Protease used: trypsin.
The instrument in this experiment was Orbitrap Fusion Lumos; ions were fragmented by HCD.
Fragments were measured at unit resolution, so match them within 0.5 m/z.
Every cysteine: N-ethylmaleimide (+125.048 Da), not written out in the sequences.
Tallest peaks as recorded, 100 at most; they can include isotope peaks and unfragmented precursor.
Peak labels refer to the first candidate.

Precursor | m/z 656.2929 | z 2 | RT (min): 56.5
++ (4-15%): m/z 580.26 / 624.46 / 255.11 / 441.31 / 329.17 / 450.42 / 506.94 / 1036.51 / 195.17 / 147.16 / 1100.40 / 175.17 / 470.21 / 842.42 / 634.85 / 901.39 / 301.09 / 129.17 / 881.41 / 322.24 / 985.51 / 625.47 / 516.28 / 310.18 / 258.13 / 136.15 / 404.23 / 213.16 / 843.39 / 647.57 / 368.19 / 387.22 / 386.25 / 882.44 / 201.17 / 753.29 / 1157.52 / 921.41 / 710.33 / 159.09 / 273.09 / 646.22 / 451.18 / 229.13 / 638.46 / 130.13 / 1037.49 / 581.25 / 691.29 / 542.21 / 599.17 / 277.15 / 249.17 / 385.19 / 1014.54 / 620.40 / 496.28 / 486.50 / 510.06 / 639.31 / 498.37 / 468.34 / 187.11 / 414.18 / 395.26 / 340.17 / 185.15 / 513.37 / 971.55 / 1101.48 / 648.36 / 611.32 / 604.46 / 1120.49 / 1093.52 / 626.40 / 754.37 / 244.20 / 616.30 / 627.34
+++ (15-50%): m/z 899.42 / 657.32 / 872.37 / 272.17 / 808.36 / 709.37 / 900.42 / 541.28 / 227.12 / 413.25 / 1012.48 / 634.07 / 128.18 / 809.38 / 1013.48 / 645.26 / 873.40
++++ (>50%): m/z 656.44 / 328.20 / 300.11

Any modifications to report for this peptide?
None to report.

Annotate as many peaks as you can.
147.16,y1
159.09,imm W
201.17,a1
258.13,y2-H2O
272.17,a2
300.11,b2
385.19,a3
386.25,y3-H2O
387.22,y3-NH3
395.26,b3-H2O
404.23,y3
413.25,b3
414.18,b3 isotope
450.42,y7++
470.21,b4
506.94,y8++
541.28,y4
542.21,y4 isotope
647.57,parent-H2O++
753.29,b6-H2O
754.37,b6-H2O isotope
842.42,y6
881.41,y7-H2O
899.42,y7
900.42,y7 isotope
1012.48,y8
1013.48,y8 isotope
1036.51,b8
1037.49,b8 isotope

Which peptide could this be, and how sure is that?
CALGWDHQEK (confidence 99%)

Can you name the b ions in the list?
b2, b3, b4 and b8.

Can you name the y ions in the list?
y1, y3, y4, y6, y7 and y8.

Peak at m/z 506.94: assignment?
At m/z 506.94: y8++, corresponding to the last 8 residues (LGWDHQEK), charge 2+.

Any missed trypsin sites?
No site was missed.